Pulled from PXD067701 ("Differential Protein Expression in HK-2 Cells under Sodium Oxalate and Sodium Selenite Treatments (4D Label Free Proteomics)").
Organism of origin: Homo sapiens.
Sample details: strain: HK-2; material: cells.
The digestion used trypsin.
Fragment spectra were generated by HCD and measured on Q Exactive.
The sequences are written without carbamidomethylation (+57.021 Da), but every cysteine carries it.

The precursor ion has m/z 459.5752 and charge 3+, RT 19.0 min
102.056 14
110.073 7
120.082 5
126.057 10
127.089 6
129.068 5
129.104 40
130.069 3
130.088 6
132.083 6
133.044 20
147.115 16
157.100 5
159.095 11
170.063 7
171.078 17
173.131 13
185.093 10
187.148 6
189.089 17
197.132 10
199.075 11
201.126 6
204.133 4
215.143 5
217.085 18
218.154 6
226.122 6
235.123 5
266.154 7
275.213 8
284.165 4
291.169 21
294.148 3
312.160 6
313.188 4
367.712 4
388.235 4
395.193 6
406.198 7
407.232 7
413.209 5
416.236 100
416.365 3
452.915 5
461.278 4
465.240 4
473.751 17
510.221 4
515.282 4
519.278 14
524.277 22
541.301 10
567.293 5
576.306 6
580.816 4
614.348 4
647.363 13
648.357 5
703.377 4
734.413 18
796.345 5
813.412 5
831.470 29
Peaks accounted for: y1 +K = 147.115 | y2 +G = 204.133 | y3 +S = 291.169 | y4 +D = 406.198 | y5 +L = 519.278 | y7 +SK = 734.413 | y7++ = 367.712 | y8 +P = 831.470 | y8++ = 416.236 | y9++ +D = 473.751 | y10++ +T = 524.277 | y11++ +L = 580.816 | b2 +ES = 217.085 | y1-H2O = 129.104 | y1-NH3 = 130.088 | y8-H2O++ = 407.232 | y9-NH3++ = 465.240 | b2-H2O = 199.075 | b3-H2O = 312.160 | b4-H2O = 413.209 | a1 = 102.056 | a2 = 189.089 | PS-CO internal = 157.100 | SL-CO internal = 173.131 | PS internal = 185.093 | LT-CO internal = 187.148 | LT-H2O internal = 197.132 | SL internal = 201.126 | LT internal = 215.143 | PSK internal = 313.188 | PSKLD internal = 541.301
Peptide call: ESLTDPSKLDSGK (high)
Theoretical neutral mass: 1375.6831 Da
Mass error: +15.0 ppm
Matched intensity: 68%
Cleavages seen: 10 of 12
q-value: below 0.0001
Observed mass: 1375.704 Da
Stretches of unproven order: E1-S2, S7-K8